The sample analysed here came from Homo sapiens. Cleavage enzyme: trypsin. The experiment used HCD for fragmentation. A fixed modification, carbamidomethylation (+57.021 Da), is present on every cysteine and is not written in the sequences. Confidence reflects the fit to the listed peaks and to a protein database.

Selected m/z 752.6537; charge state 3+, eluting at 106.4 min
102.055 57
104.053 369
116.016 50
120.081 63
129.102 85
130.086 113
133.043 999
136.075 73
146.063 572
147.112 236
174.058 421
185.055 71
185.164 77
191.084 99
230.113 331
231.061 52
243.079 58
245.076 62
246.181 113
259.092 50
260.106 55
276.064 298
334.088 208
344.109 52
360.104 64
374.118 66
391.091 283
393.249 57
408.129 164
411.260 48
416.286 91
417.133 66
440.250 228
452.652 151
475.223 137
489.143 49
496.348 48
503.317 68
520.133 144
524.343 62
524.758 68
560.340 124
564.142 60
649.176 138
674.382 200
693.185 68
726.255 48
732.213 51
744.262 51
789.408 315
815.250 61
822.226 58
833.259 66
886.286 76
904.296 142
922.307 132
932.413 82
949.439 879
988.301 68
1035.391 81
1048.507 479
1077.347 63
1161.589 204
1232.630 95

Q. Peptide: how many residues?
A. Residue count: 20.

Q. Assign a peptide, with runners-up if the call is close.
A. (ac)-MCDDEETTALVCDNGSGLVK
How sure: almost certain
Lower-ranked matches: none

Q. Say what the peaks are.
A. 102.06 imm. E; 104.05 imm. M; 129.10 y1-H2O+; 130.09 y1-NH3+; 133.04 imm. C(cam); 146.06 a1+; 147.11 y1+; 174.06 b1+; 231.06 internal DD; 245.08 internal DE; 246.18 y2+; 259.09 internal EE; 260.11 internal VC; 276.06 internal CD; 334.09 b2+; 360.10 internal DDE; 374.12 internal DEE; 391.09 internal CDD; 416.29 y4+; 475.22 y9++; 489.14 internal DDEE; 503.32 y5+; 520.13 internal CDDE; 524.76 y10++; 560.34 y6+; 564.14 b4+; 674.38 y7+; 693.19 b5+; 789.41 y8+; 822.23 b6+; 932.41 y9-NH3+; 949.44 y9+; 1048.51 y10+; 1077.35 b9-H2O+; 1161.59 y11+; 1232.63 y12+

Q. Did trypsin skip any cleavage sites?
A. None were missed.

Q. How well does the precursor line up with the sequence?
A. The m/z should be 752.6537 in theory, so the error is 0.0 ppm.